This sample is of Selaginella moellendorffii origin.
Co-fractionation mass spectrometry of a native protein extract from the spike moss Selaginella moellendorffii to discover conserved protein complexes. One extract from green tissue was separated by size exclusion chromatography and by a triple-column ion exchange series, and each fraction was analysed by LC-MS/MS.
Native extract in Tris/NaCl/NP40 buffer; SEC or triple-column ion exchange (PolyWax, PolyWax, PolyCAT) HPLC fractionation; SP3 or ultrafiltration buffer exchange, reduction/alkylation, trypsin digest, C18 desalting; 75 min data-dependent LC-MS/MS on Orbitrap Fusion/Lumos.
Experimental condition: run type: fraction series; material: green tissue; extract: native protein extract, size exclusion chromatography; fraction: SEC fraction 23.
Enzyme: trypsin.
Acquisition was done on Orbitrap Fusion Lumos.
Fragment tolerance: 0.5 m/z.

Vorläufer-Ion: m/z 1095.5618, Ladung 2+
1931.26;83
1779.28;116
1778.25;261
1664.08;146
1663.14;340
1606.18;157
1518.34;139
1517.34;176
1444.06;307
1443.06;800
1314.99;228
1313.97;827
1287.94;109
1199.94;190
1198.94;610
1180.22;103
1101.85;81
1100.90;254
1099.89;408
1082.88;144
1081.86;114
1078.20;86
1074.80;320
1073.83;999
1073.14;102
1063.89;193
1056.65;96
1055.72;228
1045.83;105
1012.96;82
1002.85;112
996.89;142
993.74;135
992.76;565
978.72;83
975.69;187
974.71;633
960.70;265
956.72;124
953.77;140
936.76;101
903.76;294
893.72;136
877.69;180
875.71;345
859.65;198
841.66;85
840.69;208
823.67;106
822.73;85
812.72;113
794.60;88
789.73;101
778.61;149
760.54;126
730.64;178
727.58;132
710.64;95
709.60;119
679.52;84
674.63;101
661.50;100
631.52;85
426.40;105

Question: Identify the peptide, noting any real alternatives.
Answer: VVTIDGYEDVPVNDETALLK
Certainty: confident
Also possible: nothing close

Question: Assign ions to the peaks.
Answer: y6 (674.63), y7 +D (789.73), y8 +N (903.76), y9 +V (1002.85), y10 +P (1099.89), y11 +V (1198.94), y12 +D (1313.97), y13 +E (1443.06), y14 +Y (1606.18), y15 +G (1663.14), y16 +D (1778.25), y18(2+) +TI (996.89), b8 (877.69), b9 +D (992.76), b12 +VPV (1287.94), b18 (1931.26), y10-H2O (1081.86), y10-NH3 (1082.88), b7-H2O (730.64), b8-H2O (859.65), b9-H2O (974.71), b10-H2O (1073.83), b9-H2O M+1 (975.69), b9 M+1 (993.74), b10-H2O M+1 (1074.80), y10 M+1 (1100.90), y11 M+1 (1199.94), y12 M+1 (1314.99), y13 M+1 (1444.06), y15 M+1 (1664.08), y16 M+1 (1779.28)

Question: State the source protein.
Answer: Granulins domain-containing protein (SELMODRAFT_270344, D8QW56), residues 257 to 276 (other genes whose proteins hold it: 1).

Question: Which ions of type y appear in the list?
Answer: y6, y7, y8, y9, y10, y11, y12, y13, y14, y15, y16 and y18.

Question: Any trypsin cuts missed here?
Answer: No.